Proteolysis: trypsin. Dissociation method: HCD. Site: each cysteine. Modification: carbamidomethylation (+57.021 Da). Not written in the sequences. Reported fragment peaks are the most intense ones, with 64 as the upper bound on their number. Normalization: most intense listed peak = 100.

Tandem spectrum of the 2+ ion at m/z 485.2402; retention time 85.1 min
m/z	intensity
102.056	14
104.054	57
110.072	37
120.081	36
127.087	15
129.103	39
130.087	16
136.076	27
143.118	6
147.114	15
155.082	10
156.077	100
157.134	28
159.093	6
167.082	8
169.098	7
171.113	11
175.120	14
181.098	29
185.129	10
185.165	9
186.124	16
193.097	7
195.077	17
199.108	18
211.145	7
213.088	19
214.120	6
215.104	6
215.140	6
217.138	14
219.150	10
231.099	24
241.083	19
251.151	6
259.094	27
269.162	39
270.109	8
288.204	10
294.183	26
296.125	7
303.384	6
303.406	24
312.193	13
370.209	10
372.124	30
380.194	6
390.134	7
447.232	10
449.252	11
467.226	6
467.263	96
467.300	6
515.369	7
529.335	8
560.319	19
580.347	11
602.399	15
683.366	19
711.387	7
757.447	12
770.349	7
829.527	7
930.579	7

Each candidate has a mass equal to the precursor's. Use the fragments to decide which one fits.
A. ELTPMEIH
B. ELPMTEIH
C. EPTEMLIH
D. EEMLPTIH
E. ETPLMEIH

Which one? D, EEMLPTIH.

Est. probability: 0.99
Peak identities: y1 at 156.077, y2 at 269.162, y3 at 370.209, y4 at 467.263, y5 at 580.347, y6 at 711.387, b2 at 259.094, b3 at 390.134, y2-H2O at 251.151, y4-H2O at 449.252, b2-H2O at 241.083, b3-H2O at 372.124, a1 at 102.056, a2 at 231.099, int(PT-CO) at 171.113, int(PT-H2O) at 181.098, int(PT) at 199.108, int(LP) at 211.145, int(TI) at 215.140, int(LPT-H2O) at 294.183, int(LPT) at 312.193, Imm-M at 104.054, Imm-H at 110.072